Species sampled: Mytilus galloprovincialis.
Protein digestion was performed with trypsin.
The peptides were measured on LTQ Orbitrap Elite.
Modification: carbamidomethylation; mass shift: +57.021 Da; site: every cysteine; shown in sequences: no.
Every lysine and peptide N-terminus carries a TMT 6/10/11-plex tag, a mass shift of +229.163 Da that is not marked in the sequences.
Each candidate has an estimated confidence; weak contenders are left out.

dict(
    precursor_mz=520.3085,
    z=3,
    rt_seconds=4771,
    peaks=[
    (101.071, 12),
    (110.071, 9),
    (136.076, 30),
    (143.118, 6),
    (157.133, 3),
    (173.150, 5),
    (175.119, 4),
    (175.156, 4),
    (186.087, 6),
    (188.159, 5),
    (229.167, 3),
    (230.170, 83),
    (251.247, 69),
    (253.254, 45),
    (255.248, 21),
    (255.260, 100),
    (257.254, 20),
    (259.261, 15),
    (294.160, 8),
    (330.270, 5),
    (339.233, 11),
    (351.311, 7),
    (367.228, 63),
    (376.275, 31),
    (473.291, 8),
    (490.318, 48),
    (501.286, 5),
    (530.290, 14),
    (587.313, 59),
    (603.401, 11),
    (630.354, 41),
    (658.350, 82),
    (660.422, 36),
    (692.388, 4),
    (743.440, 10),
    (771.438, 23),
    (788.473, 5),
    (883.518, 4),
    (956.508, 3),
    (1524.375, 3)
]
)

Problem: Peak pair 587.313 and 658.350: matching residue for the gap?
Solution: Taking the difference yields 71.037, in agreement with alanine (A), residue mass 71.037.

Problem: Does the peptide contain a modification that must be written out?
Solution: No reportable modification.

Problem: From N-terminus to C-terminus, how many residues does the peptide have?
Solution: Its length is 10 residues.

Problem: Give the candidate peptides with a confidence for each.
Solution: HYGALQGLNK, probability 99%

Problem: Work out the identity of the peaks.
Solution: imm(Q) 101.071; imm(H) 110.071; imm(Y) 136.076; int. QG 186.087; whole tag 230.170; b3 2+ 294.160; a1 339.233; b1 367.228; y1 376.275; y2-NH3 473.291; y2 490.318; b2 530.290; b3 587.313; y3 603.401; a4 630.354; b4 658.350; y4 660.422; a5 743.440; b5 771.438; y5 788.473; b7 956.508

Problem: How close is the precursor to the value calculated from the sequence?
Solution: The theoretical m/z is 520.3084, which gives an error of +0.2 ppm.

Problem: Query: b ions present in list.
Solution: b1, b2, b3, b4, b5 and b7.

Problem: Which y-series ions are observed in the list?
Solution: y1, y2, y3, y4 and y5.